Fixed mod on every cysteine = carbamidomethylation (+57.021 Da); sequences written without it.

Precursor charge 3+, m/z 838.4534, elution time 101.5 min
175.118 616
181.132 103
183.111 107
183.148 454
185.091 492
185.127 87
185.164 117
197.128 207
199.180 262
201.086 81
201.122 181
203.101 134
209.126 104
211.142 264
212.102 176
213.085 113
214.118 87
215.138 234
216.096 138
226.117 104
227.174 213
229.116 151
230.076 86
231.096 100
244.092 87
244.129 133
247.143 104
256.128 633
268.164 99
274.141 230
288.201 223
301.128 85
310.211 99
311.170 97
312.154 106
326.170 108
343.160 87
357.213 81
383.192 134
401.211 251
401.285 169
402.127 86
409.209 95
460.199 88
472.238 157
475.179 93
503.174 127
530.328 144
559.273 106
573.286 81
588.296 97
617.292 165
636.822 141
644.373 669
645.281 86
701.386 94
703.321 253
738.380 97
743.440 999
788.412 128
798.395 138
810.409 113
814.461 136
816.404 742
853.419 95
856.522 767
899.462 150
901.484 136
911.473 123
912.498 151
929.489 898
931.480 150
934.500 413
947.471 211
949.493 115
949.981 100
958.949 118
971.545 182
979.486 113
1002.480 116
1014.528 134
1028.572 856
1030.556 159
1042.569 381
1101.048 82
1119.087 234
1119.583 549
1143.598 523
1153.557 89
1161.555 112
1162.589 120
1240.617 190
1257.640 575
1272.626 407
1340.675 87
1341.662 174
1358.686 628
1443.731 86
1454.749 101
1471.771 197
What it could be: {"LDKDSSGLILLTNDGDIVNEILR": "99%"}
Monoisotopic mass: 2512.3384 Da
Error: -0.0 ppm
Intensity explained: 56%
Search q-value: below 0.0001
From protein: Pseudouridine synthase (NITMOv2_4296, A0A0K2GI77)
Location: 123-145
Taxon: Nitrospira moscoviensis
Precursor neutral mass: 2512.338 Da
Residues whose order the peaks leave open: L1-D2, S6-G7
Explained peaks: 175.118 -> y1, 288.201 -> y2, 401.285 -> y3, 530.328 -> y4, 644.373 -> y5, 743.440 -> y6, 856.522 -> y7, 971.545 -> y8, 1028.572 -> y9, 1143.598 -> y10, 1257.640 -> y11, 1358.686 -> y12, 1471.771 -> y13, 229.116 -> b2, 357.213 -> b3, 472.238 -> b4, 559.273 -> b5, 703.321 -> b7, 816.404 -> b8, 929.489 -> b9, 1042.569 -> b10, 1240.617 -> y11-NH3, 1340.675 -> y12-H2O, 1341.662 -> y12-NH3, 1454.749 -> y13-NH3, 343.160 -> b7-H2O^2, 798.395 -> b8-H2O, 911.473 -> b9-H2O, 201.122 -> a2, 788.412 -> a8, 197.128 -> internal-LT-H2O, 199.180 -> internal-LI-CO, 214.118 -> internal-VN, 215.138 -> internal-LT, 216.096 -> internal-TN, 227.174 -> internal-LI, 230.076 -> internal-ND, 244.092 -> internal-NE, 244.129 -> internal-DK, 402.127 -> internal-NDGD

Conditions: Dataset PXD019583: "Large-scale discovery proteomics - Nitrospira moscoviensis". The specimen is from Nitrospira moscoviensis. Experimental condition: run type: fraction series; strain: M-1; genome: NZ_CP011801.1; material: cells; medium: NOB mineral salts medium with nitrite; setting: membrane bioreactor, steady state; extract: soluble protein fraction, high pH reversed-phase fractionated; fraction: high pH fraction 6. Proteins were proteolysed with trypsin. Spectrometer: Q Exactive.